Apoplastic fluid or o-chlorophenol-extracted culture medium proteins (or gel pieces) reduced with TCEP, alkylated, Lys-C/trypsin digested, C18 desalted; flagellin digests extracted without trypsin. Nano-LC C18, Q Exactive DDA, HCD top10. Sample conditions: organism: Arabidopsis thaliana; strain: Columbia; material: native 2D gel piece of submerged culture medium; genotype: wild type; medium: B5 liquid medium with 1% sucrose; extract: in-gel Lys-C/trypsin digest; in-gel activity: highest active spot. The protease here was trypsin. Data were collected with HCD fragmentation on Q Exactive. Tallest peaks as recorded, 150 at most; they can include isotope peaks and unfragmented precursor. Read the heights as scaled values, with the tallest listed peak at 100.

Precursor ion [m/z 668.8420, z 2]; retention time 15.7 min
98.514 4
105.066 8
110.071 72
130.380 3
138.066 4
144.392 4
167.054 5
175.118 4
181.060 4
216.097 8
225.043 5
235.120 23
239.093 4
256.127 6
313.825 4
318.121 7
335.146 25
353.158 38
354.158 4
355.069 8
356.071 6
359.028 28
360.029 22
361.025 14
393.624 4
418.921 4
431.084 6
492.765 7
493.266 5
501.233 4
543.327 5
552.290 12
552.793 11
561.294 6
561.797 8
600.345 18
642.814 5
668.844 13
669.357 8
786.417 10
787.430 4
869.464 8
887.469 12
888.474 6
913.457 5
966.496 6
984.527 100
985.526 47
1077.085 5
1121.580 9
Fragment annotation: immonium H = 110.071; y1 = 175.118; b2 = 216.097; internal-HP = 235.120; internal-PSA = 256.127; b3-H2O = 335.146; b3 = 353.158; b3 isotope = 354.158; y9^2+ = 492.765; y9^2+ isotope = 493.266; y5 = 543.327; y10-H2O^2+ = 552.290; y10-H2O^2+ isotope = 552.793; y10^2+ = 561.294; y10^2+ isotope = 561.797; y6 = 600.345; parent^2+ = 668.844; y7 = 786.417; y8-H2O = 869.464; y8 = 887.469; y8 isotope = 888.474; y9 = 984.527; y9 isotope = 985.526; y10 = 1121.580
First choice: SQHPTWGPSAIR [near certain, 99%]
PTMs: none; Chemical formula: C59H89N19O17; Monoisotopic mass: 1335.6684 Da; Explained intensity: 72%; Observed mass: 1335.669 Da; Residues whose order the peaks leave open: S1-Q2, P8-I11